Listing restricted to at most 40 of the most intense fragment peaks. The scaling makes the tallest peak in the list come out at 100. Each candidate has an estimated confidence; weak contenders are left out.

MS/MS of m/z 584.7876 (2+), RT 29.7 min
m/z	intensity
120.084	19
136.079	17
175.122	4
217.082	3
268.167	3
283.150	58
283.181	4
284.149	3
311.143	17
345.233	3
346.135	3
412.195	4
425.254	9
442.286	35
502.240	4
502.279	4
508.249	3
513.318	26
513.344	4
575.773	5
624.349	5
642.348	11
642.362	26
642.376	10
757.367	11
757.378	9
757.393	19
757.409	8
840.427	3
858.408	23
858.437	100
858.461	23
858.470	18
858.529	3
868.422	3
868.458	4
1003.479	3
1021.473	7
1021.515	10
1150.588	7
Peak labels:
120.084,a1
136.079,imm. Y
175.122,y1
217.082,internal TD
268.167,internal PGL
283.150,a2
284.149,a2 13C
311.143,b2
345.233,y3
346.135,internal TDE
412.195,b3
425.254,y4-NH3
442.286,y4
502.240,y9-H2O²⁺
513.318,y5
575.773,precursor-H2O²⁺
624.349,y6-H2O
642.362,y6
757.378,y7
840.427,y8-H2O
858.437,y8
1003.479,y9-H2O
1021.515,y9
Putative peptide: FYTDEAPGLR
Confidence in the match: secure
Chemical formula: C53H77N13O17
Precursor mass error: +3.9 ppm
Matched intensity: 69%
Order not shown by the fragments: G8-L9

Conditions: Species listed for the study: Arabidopsis thaliana and Zea mays. Cleavage enzyme: trypsin. What were the spectra measured on? TripleTOF 5600.